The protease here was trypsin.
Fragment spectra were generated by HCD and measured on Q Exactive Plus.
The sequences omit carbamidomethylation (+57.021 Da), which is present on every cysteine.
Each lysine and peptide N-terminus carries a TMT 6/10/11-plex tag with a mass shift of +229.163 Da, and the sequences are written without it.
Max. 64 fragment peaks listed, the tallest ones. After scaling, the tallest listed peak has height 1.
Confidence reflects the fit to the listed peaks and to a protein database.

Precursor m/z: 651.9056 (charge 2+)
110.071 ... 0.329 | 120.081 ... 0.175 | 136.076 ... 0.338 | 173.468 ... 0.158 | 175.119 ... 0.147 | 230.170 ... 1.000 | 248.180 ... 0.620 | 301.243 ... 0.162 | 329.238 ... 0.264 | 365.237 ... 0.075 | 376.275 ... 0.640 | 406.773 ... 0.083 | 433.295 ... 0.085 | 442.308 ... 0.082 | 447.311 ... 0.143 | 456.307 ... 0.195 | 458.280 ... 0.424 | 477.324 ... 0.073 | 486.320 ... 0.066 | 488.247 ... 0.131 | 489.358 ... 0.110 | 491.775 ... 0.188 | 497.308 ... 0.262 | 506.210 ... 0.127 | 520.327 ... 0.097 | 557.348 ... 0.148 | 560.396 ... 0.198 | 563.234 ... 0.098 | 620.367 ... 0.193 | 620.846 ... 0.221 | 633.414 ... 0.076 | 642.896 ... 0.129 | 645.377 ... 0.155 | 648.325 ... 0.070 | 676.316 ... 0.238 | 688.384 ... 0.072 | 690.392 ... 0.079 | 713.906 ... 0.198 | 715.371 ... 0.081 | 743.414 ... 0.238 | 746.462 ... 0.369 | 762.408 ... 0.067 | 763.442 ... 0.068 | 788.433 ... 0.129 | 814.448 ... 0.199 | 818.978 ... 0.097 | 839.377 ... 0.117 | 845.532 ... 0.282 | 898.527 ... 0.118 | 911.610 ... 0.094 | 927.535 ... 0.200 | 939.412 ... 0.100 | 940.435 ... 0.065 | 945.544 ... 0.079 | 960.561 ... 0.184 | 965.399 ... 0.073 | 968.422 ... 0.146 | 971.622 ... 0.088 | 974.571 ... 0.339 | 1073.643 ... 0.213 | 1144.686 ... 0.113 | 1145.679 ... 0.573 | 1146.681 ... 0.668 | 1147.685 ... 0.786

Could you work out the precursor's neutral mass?
M = (m/z − 1.00728) × 2 = 1301.797 Da.

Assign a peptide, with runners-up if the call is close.
VEVGEALK
Confidence in the match: very strong

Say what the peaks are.
376.28 is y1, 489.36 is y2, 560.40 is y3, 746.46 is y5, 845.53 is y6, 974.57 is y7, 329.24 is b1, 458.28 is b2, 557.35 is b3, 743.41 is b5, 814.45 is b6, 927.54 is b7, 301.24 is a1, 642.90 is precursor-H2O 2+, 230.17 is tag ion